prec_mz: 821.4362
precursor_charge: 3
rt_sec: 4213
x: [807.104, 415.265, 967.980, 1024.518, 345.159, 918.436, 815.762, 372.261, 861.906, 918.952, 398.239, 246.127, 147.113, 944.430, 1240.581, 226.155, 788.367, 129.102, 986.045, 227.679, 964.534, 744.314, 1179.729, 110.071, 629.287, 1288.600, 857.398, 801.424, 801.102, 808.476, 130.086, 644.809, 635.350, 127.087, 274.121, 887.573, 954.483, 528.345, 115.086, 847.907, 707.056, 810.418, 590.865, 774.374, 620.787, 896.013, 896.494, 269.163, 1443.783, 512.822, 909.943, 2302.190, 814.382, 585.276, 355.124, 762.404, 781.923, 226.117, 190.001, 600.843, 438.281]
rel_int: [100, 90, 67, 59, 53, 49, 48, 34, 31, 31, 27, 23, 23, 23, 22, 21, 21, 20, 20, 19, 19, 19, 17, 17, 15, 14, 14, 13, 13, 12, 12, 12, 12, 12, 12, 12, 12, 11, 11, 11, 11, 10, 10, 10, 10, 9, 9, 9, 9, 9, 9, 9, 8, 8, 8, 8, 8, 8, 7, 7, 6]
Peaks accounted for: 147.113 is y1 | 415.265 is y3 | 528.345 is y4 | 887.573 is y7 | 512.822 is y8++ | 986.045 is y17++ | 274.121 is b2 | 345.159 is b3 | 629.287 is b5 | 744.314 is b6 | 857.398 is b7 | 944.430 is b8 | 585.276 is b10++ | 1240.581 is b11 | 620.787 is b11++ | 788.367 is b14++ | 861.906 is b15++ | 918.436 is b16++ | 967.980 is b17++ | 1024.518 is b18++ | 129.102 is y1-H2O | 130.086 is y1-NH3 | 398.239 is y3-NH3 | 909.943 is b16-NH3++ | 246.127 is a2 | 815.762 is p-NH3+++ | 226.117 is int(PQ) | 269.163 is int(PK[+43.0058]) | 110.071 is imm. H
Hits:
* C[+57.0215]LAFHDISPQAPTHFLVIPK[+43.0058]K 0.90
Monoisotopic mass: 2461.2940 Da
Explained intensity: 60%
Cleavages seen: 16 of 20
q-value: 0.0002
Precursor neutral mass: 2461.287 Da

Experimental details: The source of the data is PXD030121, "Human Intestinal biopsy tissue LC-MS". The sample was obtained from Homo sapiens. Experimental condition: material: colon biopsy tissue; clinical group: severe ulcerative colitis; treatment: none (no infliximab history). The enzyme used for digestion was trypsin. Setup: Orbitrap Exploris 480, HCD.